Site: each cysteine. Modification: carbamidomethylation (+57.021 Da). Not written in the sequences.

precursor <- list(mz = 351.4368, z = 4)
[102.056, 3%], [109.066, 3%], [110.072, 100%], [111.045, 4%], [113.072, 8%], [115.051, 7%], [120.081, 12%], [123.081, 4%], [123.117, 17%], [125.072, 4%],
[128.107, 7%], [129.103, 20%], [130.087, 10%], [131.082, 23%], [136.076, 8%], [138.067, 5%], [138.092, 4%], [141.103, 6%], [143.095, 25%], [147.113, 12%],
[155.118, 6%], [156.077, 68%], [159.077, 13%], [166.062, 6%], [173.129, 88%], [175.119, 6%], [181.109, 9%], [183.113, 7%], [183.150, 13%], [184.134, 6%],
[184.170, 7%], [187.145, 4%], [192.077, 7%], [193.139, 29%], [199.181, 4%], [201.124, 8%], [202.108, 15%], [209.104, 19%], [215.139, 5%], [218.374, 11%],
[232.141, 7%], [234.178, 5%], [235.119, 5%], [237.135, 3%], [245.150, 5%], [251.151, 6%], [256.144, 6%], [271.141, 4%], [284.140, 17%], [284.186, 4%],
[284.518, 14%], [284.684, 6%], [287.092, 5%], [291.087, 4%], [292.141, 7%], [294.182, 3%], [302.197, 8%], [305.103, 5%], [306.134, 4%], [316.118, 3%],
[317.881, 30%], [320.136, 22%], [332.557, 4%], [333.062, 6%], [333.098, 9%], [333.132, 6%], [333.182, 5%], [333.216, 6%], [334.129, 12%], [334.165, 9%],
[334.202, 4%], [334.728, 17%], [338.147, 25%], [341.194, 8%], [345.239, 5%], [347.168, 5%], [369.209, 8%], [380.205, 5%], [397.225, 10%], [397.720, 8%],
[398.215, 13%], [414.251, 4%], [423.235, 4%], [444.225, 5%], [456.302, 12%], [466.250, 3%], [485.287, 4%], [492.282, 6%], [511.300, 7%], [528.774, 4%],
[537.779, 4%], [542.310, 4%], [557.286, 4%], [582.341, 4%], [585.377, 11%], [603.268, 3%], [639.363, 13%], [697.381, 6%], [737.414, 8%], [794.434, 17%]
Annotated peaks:
y(1) +H	156.077
y(2) +K[GG]	398.215
y(3) +L	511.300
y(4) +W	697.381
y(5) +P	794.434
y(5)++	397.720
y(6)++ +H	466.250
b(2) +AS	159.077
y(1)-H2O	138.067
y(2)-H2O	380.205
y(8)-H2O++	557.286
a(2)	131.082
EAH-H2O internal	320.136
EAH internal	338.147
PWL internal	397.225
WLK[GG] internal	542.310
PWLK[GG] internal	639.363
imm(E)	102.056
imm(H)	110.072
Likeliest peptide: ASIEAHPWLK[GG]H
Match confidence: 99%
PTMs: a diglycine remnant of ubiquitin on K10
Elemental formula: C64H95N19O17
Monoisotopic mass: 1401.7153 Da
Error: +2.0 ppm
Explained intensity: 33%
Cleavages seen: 7 of 10
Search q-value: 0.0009

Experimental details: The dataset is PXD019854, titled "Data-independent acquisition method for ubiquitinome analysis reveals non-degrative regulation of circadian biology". The origin of the sample is Homo sapiens. The proteins had been digested by trypsin. Fragment spectra were generated by HCD and measured on Q Exactive.